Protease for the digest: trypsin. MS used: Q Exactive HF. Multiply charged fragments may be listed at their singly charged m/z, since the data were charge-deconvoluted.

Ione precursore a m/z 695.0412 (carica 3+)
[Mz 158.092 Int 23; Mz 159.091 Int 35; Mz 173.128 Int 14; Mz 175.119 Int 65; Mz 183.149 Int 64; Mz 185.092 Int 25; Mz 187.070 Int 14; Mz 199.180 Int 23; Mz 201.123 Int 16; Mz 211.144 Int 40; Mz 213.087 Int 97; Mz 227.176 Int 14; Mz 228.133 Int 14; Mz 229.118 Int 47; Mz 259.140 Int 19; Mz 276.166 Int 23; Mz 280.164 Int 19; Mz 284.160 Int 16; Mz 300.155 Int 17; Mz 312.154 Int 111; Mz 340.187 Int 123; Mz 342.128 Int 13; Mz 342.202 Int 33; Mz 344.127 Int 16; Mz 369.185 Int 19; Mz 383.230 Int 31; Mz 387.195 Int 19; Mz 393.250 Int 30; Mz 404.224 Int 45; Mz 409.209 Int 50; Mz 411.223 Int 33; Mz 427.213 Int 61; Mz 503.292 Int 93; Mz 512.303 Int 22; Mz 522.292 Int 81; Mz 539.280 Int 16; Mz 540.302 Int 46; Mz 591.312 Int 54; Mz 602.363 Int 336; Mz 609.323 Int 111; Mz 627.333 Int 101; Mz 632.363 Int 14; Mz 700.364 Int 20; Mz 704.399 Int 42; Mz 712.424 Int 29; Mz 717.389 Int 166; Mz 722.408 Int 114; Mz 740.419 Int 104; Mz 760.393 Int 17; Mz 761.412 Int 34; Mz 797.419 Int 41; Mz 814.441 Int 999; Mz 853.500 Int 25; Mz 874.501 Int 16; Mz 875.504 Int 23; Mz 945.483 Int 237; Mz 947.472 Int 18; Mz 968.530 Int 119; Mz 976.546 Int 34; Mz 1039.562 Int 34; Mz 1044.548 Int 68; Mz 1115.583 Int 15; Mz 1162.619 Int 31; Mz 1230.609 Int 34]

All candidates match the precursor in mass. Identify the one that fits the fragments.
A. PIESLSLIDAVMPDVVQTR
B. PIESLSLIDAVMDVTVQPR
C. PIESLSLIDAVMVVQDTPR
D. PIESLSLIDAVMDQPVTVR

Answer: A
For the b and y ions, the match counts are 20 for A, 15 for B, 15 for C and 15 for D.

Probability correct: 0.99
Peaks accounted for:
814.441,y7
602.363,y5
945.483,y8
717.389,y6
340.187,b3
968.530,b9
722.408,b7-18
609.323,b6-18
312.154,int PDV
740.419,b7
627.333,b6
213.087,int PD
503.292,y4
522.292,b5-18
1044.548,y9
175.119,y1
183.149,a2
427.213,b4
409.209,b4-18
229.118,int ID
540.302,b5
404.224,y3
797.419,y7-17
211.144,b2
1230.609,y11
1039.562,b10
411.223,int PDVV
342.202,int LID
712.424,a7
853.500,b8
185.092,int PD-28
199.180,int LI-28
158.092,y1-17
276.166,y2
700.364,y6-17
387.195,y3-17
259.140,y2-17
300.155,int IDA
201.123,int SL
539.280,int PDVVQ
344.127,int MPD
1115.583,y10
227.176,int LI
228.133,int VQ
187.070,int DA
173.128,int SL-28